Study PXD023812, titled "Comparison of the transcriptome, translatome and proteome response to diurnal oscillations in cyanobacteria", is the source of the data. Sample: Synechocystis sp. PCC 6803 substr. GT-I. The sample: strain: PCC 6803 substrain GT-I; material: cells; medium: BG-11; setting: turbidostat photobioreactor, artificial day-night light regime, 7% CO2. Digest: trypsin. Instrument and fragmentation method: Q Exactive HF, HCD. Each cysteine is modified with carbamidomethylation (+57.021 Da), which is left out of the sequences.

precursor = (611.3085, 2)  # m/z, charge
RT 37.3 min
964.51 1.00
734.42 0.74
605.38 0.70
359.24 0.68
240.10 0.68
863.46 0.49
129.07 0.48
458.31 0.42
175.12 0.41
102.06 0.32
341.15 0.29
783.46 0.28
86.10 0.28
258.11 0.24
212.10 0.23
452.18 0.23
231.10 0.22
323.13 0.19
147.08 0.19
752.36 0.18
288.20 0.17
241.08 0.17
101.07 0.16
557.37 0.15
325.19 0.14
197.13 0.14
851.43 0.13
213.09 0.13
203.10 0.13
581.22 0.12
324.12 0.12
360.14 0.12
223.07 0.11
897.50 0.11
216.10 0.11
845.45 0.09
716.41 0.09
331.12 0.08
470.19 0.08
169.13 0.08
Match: EQTEEFVAIR
Confidence: very strong
Mods: none
Monoisotopic mass: 1220.6037 Da
Mass error: -1.0 ppm
Matched intensity: 71%
Cleavages seen: 8 of 9
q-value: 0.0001
Protein's organism: Synechocystis sp.
Measured neutral mass: 1220.602 Da
Residues the ladder does not order: E1-Q2
Peak annotations: 175.12 (y1); 288.20 (y2); 359.24 (y3); 458.31 (y4); 605.38 (y5); 734.42 (y6); 863.46 (y7); 964.51 (y8); 258.11 (b2); 716.41 (y6-18); 845.45 (y7-18); 240.10 (b2-18); 241.08 (b2-17); 341.15 (b3-18); 470.19 (b4-18); 102.06 (a1); 203.10 (TE-28 internal); 213.09 (TE-18 internal); 231.10 (TE internal); 360.14 (TEE internal); 86.10 (Imm-L/I); 101.07 (Imm-Q)